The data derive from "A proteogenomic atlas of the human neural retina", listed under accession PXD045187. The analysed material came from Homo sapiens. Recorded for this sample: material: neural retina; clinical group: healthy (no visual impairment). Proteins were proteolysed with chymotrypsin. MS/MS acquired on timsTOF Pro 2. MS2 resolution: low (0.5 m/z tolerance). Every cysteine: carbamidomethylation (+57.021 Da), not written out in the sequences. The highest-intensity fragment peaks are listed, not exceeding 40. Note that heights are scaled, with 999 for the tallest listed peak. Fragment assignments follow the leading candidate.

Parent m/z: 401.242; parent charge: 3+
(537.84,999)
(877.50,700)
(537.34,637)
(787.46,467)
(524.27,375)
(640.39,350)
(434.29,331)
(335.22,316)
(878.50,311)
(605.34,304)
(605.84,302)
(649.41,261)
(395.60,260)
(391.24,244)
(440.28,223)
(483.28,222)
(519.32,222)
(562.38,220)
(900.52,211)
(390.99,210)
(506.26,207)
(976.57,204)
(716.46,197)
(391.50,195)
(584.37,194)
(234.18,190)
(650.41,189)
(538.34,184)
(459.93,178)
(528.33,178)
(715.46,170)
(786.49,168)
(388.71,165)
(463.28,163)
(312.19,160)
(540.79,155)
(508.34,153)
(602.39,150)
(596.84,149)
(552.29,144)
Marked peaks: 234.18 y2 +SK; 335.22 y3 +T; 434.29 y4 +V; 562.38 y5 +K; 649.41 y6 +S; 877.50 y8 +DL; 976.57 y9 +V; 537.34 y10++ +P; 440.28 b4; 640.39 b6 +LS; 519.32 b10-H2O++; 528.33 b10++ or y10-H2O++; 395.60 precursor-H2O+++; 878.50 y8 isotope
Rank 1: KPVDLSKVTSK
Confidence: firm, 99%
Matched intensity: 41%
Backbone bonds with an ion: 9 of 10
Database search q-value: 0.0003
Protein: Microtubule-associated protein tau (MAPT, P10636)
Measured neutral mass: 1200.704 Da
Order taken from the database: S10-K11